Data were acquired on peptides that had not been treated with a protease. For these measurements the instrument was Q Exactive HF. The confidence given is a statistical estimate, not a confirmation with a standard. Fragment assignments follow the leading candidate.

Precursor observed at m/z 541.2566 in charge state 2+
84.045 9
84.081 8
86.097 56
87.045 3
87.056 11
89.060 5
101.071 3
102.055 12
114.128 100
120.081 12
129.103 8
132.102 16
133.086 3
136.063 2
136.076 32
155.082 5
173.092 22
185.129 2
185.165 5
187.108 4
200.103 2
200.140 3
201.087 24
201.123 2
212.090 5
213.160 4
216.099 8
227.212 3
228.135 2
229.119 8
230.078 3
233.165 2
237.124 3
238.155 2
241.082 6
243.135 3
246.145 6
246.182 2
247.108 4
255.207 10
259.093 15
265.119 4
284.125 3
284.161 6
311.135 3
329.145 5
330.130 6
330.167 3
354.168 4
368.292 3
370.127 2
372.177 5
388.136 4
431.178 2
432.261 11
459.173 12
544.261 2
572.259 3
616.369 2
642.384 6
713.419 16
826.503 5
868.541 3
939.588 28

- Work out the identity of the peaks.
  * 132.102 = y1+
* 246.145 = y2+
* 201.087 = b2+
* 330.130 = b3+
* 459.173 = b4+
* 572.259 = b5+
* 228.135 = y2-H2O+
* 229.119 = y2-NH3+
* 330.167 = y3-NH3+
* 173.092 = a2+
* 431.178 = a4+
* 544.261 = a5+
* 354.168 = internal EEI-H2O
* 370.127 = internal EEE-H2O
* 372.177 = internal EEI
* 388.136 = internal EEE
* 84.045 = imm. E-H2O
* 86.097 = imm. L/I
* 87.056 = imm. N
* 102.055 = imm. E
* 136.076 = imm. Y

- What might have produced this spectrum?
  - AEEEIYTNL | 99%

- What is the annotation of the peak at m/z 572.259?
  m/z: 572.259 | Ion: b5+ | Description: the first 5 residues (AEEEI), charge 1+